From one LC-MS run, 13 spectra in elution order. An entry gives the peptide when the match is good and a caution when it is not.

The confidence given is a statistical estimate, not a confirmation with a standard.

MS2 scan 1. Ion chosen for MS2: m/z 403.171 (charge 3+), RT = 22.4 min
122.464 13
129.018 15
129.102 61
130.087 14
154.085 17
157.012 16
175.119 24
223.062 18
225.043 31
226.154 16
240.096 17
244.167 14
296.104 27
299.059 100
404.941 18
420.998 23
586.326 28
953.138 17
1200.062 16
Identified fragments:
y1 +R: 175.119
b2++ +KK: 129.102
Candidate: KKDFS(+79.97)C(+57.02)ADR isolated at M+1
Reliability: weak
Not ruled out: none in contention
Observed mass: 1206.491 Da (M+1 peak)

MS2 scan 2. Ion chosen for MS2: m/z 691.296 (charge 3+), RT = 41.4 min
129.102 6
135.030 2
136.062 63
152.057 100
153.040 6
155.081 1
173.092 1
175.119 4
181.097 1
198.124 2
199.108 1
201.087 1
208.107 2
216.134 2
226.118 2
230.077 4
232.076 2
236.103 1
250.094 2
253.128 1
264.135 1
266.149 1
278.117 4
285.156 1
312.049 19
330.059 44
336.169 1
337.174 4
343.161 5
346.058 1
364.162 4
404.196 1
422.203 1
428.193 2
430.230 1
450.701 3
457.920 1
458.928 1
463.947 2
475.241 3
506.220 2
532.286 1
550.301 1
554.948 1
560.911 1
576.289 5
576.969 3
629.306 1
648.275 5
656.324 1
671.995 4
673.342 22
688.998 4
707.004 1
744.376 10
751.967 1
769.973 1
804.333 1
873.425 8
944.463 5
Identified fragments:
y1 +R: 175.119
y4 +GGW: 475.241
y5 +T: 576.289
y6 +P: 673.342
y6++: 337.174
y7 +A: 744.376
y8 +E: 873.425
y9 +A: 944.463
b2 +KS: 216.134
b6: 648.275
b2-H2O: 198.124
b2-NH3: 199.108
b3-H3PO4: 285.156
b6-H3PO4: 550.301
b8-H3PO4: 804.333
Candidate: KSS(+79.97)PPASS(+79.97)PQAEAPTGGWR isolated at M+1
Reliability: moderate
Not ruled out: KSS(+79.97)PPAS(+79.97)SPQAEAPTGGWR isolated at M+1 (very weak)
Same sequence; the site is what is uncertain.
Organism: Mus musculus | Observed mass: 2070.866 Da (M+1 peak)

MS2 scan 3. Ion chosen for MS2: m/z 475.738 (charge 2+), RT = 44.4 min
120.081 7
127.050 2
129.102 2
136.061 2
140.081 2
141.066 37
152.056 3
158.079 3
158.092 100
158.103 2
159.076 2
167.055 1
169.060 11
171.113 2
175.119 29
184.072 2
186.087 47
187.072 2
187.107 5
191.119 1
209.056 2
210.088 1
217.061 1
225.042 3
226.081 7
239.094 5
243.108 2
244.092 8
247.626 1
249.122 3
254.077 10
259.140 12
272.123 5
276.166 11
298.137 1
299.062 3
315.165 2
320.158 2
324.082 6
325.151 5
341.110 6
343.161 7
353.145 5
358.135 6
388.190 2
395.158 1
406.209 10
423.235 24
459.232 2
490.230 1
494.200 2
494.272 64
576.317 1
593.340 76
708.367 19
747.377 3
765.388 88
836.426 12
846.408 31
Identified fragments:
y1 +R: 175.119
y2 +T: 276.166
y3 +F: 423.235
y4 +A: 494.272
y5 +V: 593.340
y6 +D: 708.367
y7 +G: 765.388
y8 +A: 836.426
b2 +NA: 186.087
b3 +G: 243.108
b4 +D: 358.135
y2-NH3: 259.140
y3-NH3: 406.209
y5-NH3: 576.317
y7-H2O: 747.377
b2-NH3: 169.060
b3-NH3: 226.081
b4-NH3: 341.110
a2: 158.092
VA internal: 171.113
AGD internal: 244.092
FT internal: 249.122
GDV internal: 272.123
AFT internal: 320.158
AGDV internal: 343.161
F immonium: 120.081
Candidate: NAGDVAFTR
Reliability: very strong
Not ruled out: none in contention
Formula: C40H63N13O14 | Organism: Mus musculus | Observed mass: 949.461 Da | Specificity: one end was not made by the enzyme

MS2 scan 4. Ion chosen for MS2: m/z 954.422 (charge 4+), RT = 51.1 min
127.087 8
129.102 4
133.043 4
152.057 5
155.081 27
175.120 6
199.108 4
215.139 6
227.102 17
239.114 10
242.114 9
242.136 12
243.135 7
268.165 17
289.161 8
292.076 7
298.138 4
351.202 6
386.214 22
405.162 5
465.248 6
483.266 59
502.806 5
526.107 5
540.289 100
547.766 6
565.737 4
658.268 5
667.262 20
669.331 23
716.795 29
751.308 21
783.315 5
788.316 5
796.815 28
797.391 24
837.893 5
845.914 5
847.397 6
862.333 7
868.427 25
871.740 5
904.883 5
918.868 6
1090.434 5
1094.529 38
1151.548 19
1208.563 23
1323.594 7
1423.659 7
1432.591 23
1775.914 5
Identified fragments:
y1 +R: 175.120
y3 +GG: 289.161
y4 +P: 386.214
y5 +P: 483.266
y5++: 242.136
y6 +G: 540.289
y7 +E: 669.331
y8 +Q: 797.391
y9 +A: 868.427
y11 +PE: 1094.529
y11++: 547.766
y12 +G: 1151.548
y13 +G: 1208.563
y15 +TN: 1423.659
y18++ +PGL: 845.914
b2 +HT: 239.114
b8: 847.397
b9 +Y(+79.97): 1090.434
b11++ +EN: 667.262
b12 +V: 1432.591
b12++: 716.795
b13++ +C(+57.02): 796.815
b14++ +M: 862.333
b15++ +L: 918.868
b11-H2O++: 658.268
PG-CO internal: 127.087
PG internal: 155.081
PE-CO internal: 199.108
LT internal: 215.139
PE internal: 227.102
SPG internal: 242.114
LE internal: 243.135
PGL internal: 268.165
C(+57.02)M internal: 292.076
PEA internal: 298.138
C(+57.02)ML internal: 405.162
C(cam) immonium: 133.043
Candidate: HTGTAEHLY(+79.97)ENVC(+57.02)MLEASPGLTNGGPEAQEGPPGGR isolated at M+1
Reliability: strong
Not ruled out: none in contention
Formula: C156H242N47O59PS2 | Organism: Mus musculus | Observed mass: 3813.659 Da (M+1 peak)

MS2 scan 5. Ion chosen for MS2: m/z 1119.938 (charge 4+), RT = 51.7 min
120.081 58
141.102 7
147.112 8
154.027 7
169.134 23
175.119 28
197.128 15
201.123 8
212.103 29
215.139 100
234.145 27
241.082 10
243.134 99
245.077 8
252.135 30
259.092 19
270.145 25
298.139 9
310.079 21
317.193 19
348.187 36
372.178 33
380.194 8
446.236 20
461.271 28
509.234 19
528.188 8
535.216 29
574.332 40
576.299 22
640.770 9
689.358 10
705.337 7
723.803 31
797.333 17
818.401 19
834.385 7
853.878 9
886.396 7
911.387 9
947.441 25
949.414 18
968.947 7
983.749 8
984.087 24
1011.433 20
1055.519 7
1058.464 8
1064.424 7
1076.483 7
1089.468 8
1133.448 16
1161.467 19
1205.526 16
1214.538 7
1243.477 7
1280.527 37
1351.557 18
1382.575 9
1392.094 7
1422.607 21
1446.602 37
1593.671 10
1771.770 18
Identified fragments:
y1 +K: 147.112
y2 +S: 234.145
y3 +N: 348.187
y4 +L: 461.271
y5 +D: 576.299
y6 +E: 705.337
y7 +E: 834.385
y8 +D: 949.414
y9 +D: 1064.424
b2 +IE: 243.134
b3 +E: 372.178
y10-H3PO4: 1133.448
y11-H3PO4: 1280.527
y11-H3PO4++: 640.770
y12-H3PO4: 1351.557
y13-H3PO4: 1422.607
a2: 215.139
PV-CO internal: 169.134
PV internal: 197.128
LS internal: 201.123
EE-H2O internal: 241.082
DE internal: 245.077
EE internal: 259.092
F immonium: 120.081
Candidate: IEEPVSM(+15.99)EMDNHLSDKDESC(+57.02)YDNAEAAFS(+79.97)DDEEDLNSK isolated at M+2
Reliability: weak
Not ruled out: IEEPVSMEM(+15.99)DNHLSDKDESC(+57.02)YDNAEAAFS(+79.97)DDEEDLNSK isolated at M+2 (very weak)
Same sequence; the site is what is uncertain.
Organism: Mus musculus | Observed mass: 4475.723 Da (M+2 peak)

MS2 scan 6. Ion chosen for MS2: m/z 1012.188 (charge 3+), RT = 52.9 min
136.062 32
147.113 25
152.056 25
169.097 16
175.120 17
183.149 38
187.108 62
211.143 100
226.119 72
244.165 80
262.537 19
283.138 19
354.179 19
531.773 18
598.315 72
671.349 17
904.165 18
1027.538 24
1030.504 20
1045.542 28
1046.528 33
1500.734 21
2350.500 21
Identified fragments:
y1 +K: 147.113
y2 +P: 244.165
y3++ +E: 187.108
y5 +PQ: 598.315
b2 +LP: 211.143
a2: 183.149
PA internal: 169.097
PQ internal: 226.119
PQG internal: 283.138
PQGA internal: 354.179
Candidate: LPVPQGALSTGPVLGPAHPTPPPSS(+79.97)PQEPK isolated at M+1
Reliability: weak
Not ruled out: LPVPQGALSTGPVLGPAHPTPPPS(+79.97)SPQEPK isolated at M+1 (very weak); LPVPQGALSTGPVLGPAHPT(+79.97)PPPSSPQEPK isolated at M+1 (very weak)
Same sequence; the site is what is uncertain.
Observed mass: 3033.542 Da (M+1 peak)

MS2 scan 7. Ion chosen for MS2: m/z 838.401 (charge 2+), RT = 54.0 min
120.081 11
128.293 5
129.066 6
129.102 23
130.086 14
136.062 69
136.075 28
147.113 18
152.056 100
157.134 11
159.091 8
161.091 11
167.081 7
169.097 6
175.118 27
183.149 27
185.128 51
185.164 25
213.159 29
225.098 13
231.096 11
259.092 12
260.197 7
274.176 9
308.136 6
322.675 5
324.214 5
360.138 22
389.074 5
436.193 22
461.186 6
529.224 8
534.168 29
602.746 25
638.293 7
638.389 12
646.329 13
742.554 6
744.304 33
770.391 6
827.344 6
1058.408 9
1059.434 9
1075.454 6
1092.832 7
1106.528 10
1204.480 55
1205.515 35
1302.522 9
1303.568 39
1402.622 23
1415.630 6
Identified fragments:
y2 +AA: 161.091
y3 +I: 274.176
b2 +SH: 225.098
b4 +T(+79.97)Q: 534.168
b6 +PI: 744.304
b9 +TTE: 1075.454
b10 +E: 1204.480
b10++: 602.746
b11 +V: 1303.568
b12 +V: 1402.622
b3-H3PO4: 308.136
b4-H3PO4: 436.193
b6-H3PO4: 646.329
b7-H2O: 827.344
b9-NH3: 1058.408
b9-H2O++: 529.224
TEE internal: 360.138
TTEE internal: 461.186
Candidate: SHT(+79.97)QPITTEEVVIAA
Reliability: strong
Not ruled out: none in contention
Formula: C69H115N18O28P | Organism: Mus musculus | Observed mass: 1674.787 Da | Specificity: one end was not made by the enzyme

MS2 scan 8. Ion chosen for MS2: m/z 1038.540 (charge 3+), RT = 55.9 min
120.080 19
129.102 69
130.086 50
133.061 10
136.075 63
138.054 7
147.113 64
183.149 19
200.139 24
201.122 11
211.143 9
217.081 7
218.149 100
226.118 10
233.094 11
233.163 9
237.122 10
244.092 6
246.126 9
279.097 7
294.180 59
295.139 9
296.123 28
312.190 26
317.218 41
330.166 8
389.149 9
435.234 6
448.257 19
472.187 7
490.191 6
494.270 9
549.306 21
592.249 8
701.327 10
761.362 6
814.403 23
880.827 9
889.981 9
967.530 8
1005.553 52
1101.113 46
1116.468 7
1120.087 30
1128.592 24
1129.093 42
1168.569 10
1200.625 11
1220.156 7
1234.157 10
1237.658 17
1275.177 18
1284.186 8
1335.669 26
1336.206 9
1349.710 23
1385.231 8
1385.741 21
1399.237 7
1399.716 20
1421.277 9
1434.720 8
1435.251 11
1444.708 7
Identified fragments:
y1 +K: 147.113
y2 +A: 218.149
y3 +V: 317.218
y4 +M: 448.257
y5 +T: 549.306
y12: 1200.625
y18++: 967.530
y21++ +PGL: 1101.113
y1-H2O: 129.102
y1-NH3: 130.086
y2-H2O: 200.139
y2-NH3: 201.122
b7-H3PO4: 814.403
b11-H3PO4: 1237.658
b21-H3PO4++: 1128.592
b21-H2O++: 1168.569
b24-H3PO4++: 1284.186
b25-H3PO4++: 1349.710
b26-H3PO4++: 1399.237
a2: 233.163
prec-H3PO4+++: 1005.553
PI-CO internal: 183.149
PI internal: 211.143
PQ internal: 226.118
TM internal: 233.094
DQ internal: 244.092
PIT-H2O internal: 294.180
PIT internal: 312.190
F immonium: 120.080
b21-H3PO4++ 13C: 1129.093
Candidate: LFDQQLS(+79.97)PGLRPRPQVPGEASPITMVAK isolated at M+1
Reliability: strong
Not ruled out: none in contention
Formula: C135H223N38O42PS | Organism: Mus musculus | Observed mass: 3112.598 Da (M+1 peak)

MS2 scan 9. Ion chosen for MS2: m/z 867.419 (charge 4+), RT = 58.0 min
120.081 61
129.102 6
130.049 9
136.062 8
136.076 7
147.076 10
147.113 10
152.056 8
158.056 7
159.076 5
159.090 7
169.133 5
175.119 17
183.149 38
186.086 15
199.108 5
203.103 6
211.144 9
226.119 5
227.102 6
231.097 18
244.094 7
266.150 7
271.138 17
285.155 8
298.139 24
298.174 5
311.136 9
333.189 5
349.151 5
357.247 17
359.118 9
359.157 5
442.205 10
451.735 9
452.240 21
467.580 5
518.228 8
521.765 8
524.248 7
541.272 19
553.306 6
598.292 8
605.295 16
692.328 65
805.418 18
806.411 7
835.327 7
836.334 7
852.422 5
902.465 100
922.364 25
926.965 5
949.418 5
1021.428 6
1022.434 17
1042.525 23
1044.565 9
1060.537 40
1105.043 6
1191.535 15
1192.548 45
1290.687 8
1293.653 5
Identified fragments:
y1 +R: 175.119
y5: 605.295
y6 +S: 692.328
y7 +I: 805.418
y8 +P: 902.465
y8++: 451.735
y10 +GT: 1060.537
b2 +TE: 231.097
b3 +Q: 359.157
y10-H2O: 1042.525
y10-H2O++: 521.765
b20-H3PO4++: 1105.043
a2: 203.103
GT internal: 159.076
LP-CO internal: 183.149
TP internal: 199.108
LP internal: 211.144
QP internal: 226.119
PE internal: 227.102
PEA internal: 298.139
PIS internal: 298.174
F immonium: 120.081
y8++ 13C: 452.240
Candidate: TEQPS(+79.97)PVVHSFPHPELPEAFVGTPISNTSQR isolated at M+1
Reliability: moderate
Not ruled out: TEQPSPVVHS(+79.97)FPHPELPEAFVGTPISNTSQR isolated at M+1 (very weak)
Same sequence; the site is what is uncertain.
Organism: Mus musculus | Observed mass: 3465.647 Da (M+1 peak)

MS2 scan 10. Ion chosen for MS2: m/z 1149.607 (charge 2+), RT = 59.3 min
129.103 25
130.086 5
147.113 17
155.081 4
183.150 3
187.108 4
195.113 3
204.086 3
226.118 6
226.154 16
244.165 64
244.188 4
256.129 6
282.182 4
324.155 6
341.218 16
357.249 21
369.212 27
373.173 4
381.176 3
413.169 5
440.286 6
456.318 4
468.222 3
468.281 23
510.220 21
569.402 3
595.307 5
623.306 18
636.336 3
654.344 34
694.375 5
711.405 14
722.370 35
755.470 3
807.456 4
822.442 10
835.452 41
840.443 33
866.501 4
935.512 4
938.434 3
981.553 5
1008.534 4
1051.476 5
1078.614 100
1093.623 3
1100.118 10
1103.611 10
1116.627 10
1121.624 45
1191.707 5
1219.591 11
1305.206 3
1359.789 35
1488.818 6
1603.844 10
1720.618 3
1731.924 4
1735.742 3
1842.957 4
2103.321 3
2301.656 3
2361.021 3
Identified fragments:
y1 +K: 147.113
y2 +P: 244.165
y3 +L: 357.249
y4 +V: 456.318
y5 +L: 569.402
y7 +GE: 755.470
y9 +PE: 981.553
y10 +P: 1078.614
y11 +L: 1191.707
y13 +PA: 1359.789
y14 +E: 1488.818
y15 +D: 1603.844
y16 +K: 1731.924
b8: 938.434
b11 +PAL: 1219.591
y1-H2O: 129.103
y1-NH3: 130.086
y2-H2O: 226.154
y8-H2O: 866.501
b3-H3PO4: 256.129
b4-H3PO4: 369.212
b5-H3PO4: 468.281
b7-H3PO4: 711.405
b8-H3PO4: 840.443
b10-H3PO4: 1008.534
b11-H3PO4: 1121.624
b18-H3PO4: 1842.957
prec-H3PO4++: 1100.118
VS internal: 187.108
PP internal: 195.113
PAL internal: 282.182
PPE internal: 324.155
KDE internal: 373.173
PPEG internal: 381.176
DEPA internal: 413.169
PPEGE internal: 510.220
PPEGEL internal: 623.306
Candidate: S(+79.97)VSLVKDEPALPPEGELVLPK isolated at M+1
Reliability: weak
Not ruled out: SVS(+79.97)LVKDEPALPPEGELVLPK isolated at M+1 (weak)
Same sequence; the site is what is uncertain.
Organism: Mus musculus | Observed mass: 2297.199 Da (M+1 peak)

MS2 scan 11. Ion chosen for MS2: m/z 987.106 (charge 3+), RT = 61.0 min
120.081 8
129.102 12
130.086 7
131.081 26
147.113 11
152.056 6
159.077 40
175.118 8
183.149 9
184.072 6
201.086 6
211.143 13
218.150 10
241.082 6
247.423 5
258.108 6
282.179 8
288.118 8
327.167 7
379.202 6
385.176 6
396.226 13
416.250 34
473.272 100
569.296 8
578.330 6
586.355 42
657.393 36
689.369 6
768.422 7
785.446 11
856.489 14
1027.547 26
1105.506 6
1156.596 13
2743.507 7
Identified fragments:
y1 +K: 147.113
y2 +A: 218.150
y4 +PT: 416.250
y5 +G: 473.272
y6 +L: 586.355
y7 +A: 657.393
y8 +Q: 785.446
y9 +A: 856.489
y11 +GN: 1027.547
y12 +E: 1156.596
b2 +SA: 159.077
b3 +E: 288.118
b4 +P: 385.176
b6 +LA: 569.296
y1-H2O: 129.102
y1-NH3: 130.086
y8-NH3: 768.422
a2: 131.081
PL-CO internal: 183.149
AE internal: 201.086
PL internal: 211.143
PLA internal: 282.179
GPTA internal: 327.167
PLAN internal: 396.226
Candidate: SAEPLANT(+79.97)VLAS(+79.97)ETEEEGNAQALGPTAK isolated at M+1
Reliability: weak
Not ruled out: SAEPLANT(+79.97)VLASET(+79.97)EEEGNAQALGPTAK isolated at M+1 (very weak); SAEPLANTVLAS(+79.97)ET(+79.97)EEEGNAQALGPTAK isolated at M+1 (very weak)
Same sequence; the site is what is uncertain.
Organism: Mus musculus | Observed mass: 2958.296 Da (M+1 peak)

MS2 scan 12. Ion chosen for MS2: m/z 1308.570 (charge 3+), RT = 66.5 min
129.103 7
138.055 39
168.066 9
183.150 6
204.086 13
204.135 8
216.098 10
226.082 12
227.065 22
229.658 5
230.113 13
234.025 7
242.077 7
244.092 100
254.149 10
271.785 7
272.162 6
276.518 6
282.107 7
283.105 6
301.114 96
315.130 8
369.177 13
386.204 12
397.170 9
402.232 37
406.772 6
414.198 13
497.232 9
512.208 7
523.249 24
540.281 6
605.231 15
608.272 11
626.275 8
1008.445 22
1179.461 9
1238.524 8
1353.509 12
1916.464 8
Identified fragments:
y2 +GK: 204.135
y4 +PT: 402.232
y12: 1353.509
b2 +NE: 244.092
b3 +G: 301.114
b4 +I: 414.198
y1-H2O: 129.103
b2-H2O: 226.082
b2-NH3: 227.065
b3-H2O: 283.105
b4-NH3: 397.170
b5-H2O: 497.232
b6-NH3: 626.275
a2: 216.098
a4: 386.204
TQ internal: 230.113
GIT-H2O internal: 254.149
GIT internal: 272.162
DQA internal: 315.130
PDS(+79.97)PK internal: 605.231
Candidate: NEGITQPLPDS(+79.97)PKPMGTDQAIDALSSDFTC(+57.02)SS(+79.97)PTGK isolated at M+1
Reliability: very weak
Not ruled out: NEGITQPLPDS(+79.97)PKPMGTDQAIDALSSDFTC(+57.02)S(+79.97)SPTGK isolated at M+1 (very weak)
Same sequence; the site is what is uncertain.
Observed mass: 3922.688 Da (M+1 peak)

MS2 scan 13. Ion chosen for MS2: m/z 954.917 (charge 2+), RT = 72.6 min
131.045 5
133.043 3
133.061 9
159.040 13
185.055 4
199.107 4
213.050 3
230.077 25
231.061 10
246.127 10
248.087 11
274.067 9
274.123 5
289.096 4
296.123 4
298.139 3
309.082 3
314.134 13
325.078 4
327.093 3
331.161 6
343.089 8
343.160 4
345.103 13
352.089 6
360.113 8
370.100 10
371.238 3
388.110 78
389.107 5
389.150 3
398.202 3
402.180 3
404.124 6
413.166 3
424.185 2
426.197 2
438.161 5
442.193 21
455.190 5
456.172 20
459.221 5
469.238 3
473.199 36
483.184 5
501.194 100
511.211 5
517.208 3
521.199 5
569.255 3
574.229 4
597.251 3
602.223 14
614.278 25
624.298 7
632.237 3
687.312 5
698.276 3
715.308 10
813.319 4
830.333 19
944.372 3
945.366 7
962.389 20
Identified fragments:
y1 +N: 133.061
y2 +D: 248.087
y4 +C(+57.02)I: 521.199
y8: 962.389
b1 +(+43.01)-D: 159.040
b2 +D: 274.067
b3 +N: 388.110
b4 +I: 501.194
b5 +I: 614.278
y2-H2O: 230.077
y2-NH3: 231.061
y3-H2O: 343.160
y5-NH3: 632.237
y8-H2O: 944.372
y8-NH3: 945.366
b3-H2O: 370.100
b4-H2O: 483.184
b5-NH3: 597.251
a1: 131.045
a3: 360.113
a4: 473.199
PT internal: 199.107
C(+57.02)I-CO internal: 246.127
C(+57.02)I internal: 274.123
QC(+57.02) internal: 289.096
PTD-H2O internal: 296.123
PTD internal: 314.134
C(+57.02)ID internal: 389.150
QC(+57.02)I internal: 402.180
DQC(+57.02) internal: 404.124
PTDQ internal: 442.193
DQC(+57.02)I internal: 517.208
PTDQC(+57.02) internal: 602.223
PTDQC(+57.02)I internal: 715.308
C(cam) immonium: 133.043
Candidate: (+43.01)-DDNIIFSVPTDQC(+57.02)IDN
Reliability: strong
Not ruled out: none in contention
Formula: C79H121N21O32S | Organism: Mus musculus | Observed mass: 1907.819 Da

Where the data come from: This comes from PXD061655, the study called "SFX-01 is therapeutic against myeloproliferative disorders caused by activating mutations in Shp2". Origin (species): Mus musculus. The study tests whether the sulforaphane complex SFX-01 inhibits hyperactive Shp2 in a Ptpn11 D61G mouse model of Noonan syndrome. For phosphoproteomics, CD11b+ myeloid bone marrow cells from wild-type or Ptpn11 D61G heterozygous mice were treated with PBS or 10 µM SFX-01 for 2 h, and their phosphopeptides were profiled. Experimental condition: material: CD11b+ myeloid bone marrow cells; genotype: Ptpn11 D61G heterozygous; time: 2 h; medium: serum-free medium; extract: TiO2-enriched phosphopeptides. Enzymatic digestion was performed using trypsin. MS instrument: Q Exactive.